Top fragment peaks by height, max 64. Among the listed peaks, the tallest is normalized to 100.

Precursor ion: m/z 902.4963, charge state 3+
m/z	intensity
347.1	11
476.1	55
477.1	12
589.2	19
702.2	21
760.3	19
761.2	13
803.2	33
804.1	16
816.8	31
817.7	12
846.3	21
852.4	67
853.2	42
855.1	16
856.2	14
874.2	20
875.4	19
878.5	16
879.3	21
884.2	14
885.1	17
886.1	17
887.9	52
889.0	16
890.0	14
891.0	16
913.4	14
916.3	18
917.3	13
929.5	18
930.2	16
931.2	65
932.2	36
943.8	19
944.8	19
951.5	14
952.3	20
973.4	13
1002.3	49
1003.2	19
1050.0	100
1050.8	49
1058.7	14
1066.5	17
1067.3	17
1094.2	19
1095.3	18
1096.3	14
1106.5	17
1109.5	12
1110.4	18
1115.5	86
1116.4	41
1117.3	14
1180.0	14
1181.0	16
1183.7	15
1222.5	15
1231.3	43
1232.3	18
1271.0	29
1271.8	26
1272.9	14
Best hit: IAGSVSPNEPAAPASLGLAAGATILETVK
ID confidence: 90%
Elemental formula: C119H201N31O40; Error: +0.9 ppm; Intensity explained: 55%; Observed mass: 2704.467 Da; Residues whose order the peaks leave open: I1-E9, P13-G17, T27-K29
Ion assignments: 347.1 = y3, 476.1 = y4, 477.1 = y4 M+1, 589.2 = y5, 702.2 = y6, 760.3 = b17(2+), 803.2 = y7, 804.1 = y7 M+1, 816.8 = b18(2+), 852.4 = b19(2+), 855.1 = b9, 874.2 = y8, 887.9 = b20(2+), 913.4 = y9-18, 916.3 = b21(2+), 931.2 = y9, 932.2 = y9 M+1, 952.3 = b10, 1002.3 = y10, 1003.2 = y10 M+1, 1050.0 = b24-18(2+), 1058.7 = b24(2+), 1094.2 = b12, 1106.5 = b25-18(2+), 1115.5 = b25(2+), 1180.0 = b26(2+) or y25-18(2+), 1271.0 = b28-18(2+)

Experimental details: Proteolysis was carried out with trypsin. Fragmentation was carried out by CID. Fragments were measured at unit resolution, so match them within 0.5 m/z.